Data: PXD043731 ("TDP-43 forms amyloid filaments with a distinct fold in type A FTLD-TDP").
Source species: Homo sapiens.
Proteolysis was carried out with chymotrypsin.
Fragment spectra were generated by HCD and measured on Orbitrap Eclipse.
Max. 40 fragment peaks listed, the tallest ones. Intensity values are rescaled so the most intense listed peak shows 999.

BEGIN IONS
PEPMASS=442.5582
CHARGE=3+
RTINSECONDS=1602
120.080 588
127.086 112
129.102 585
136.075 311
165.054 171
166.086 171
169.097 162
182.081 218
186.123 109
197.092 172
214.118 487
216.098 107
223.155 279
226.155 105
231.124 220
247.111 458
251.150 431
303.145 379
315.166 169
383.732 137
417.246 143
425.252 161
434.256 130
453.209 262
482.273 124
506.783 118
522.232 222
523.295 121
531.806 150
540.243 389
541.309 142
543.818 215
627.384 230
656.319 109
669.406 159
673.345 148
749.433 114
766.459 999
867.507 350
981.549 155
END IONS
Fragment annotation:
120.08: imm F
251.15: b2
540.24: b5
303.15: y2
223.16: a2
453.21: b4
522.23: b5-H2O
166.09: y1
315.17: int(SIN)
673.35: y5
656.32: y5-NH3
Suggested sequence: HLSDSINQKHF - almost certain, 99%
Modifications: none
Calculated monoisotopic mass: 1324.6524 Da
Precursor mass error: +0.3 ppm
Bond coverage: 6 of 10
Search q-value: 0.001
Measured neutral mass: 1324.653 Da
Specificity: one end was not made by the enzyme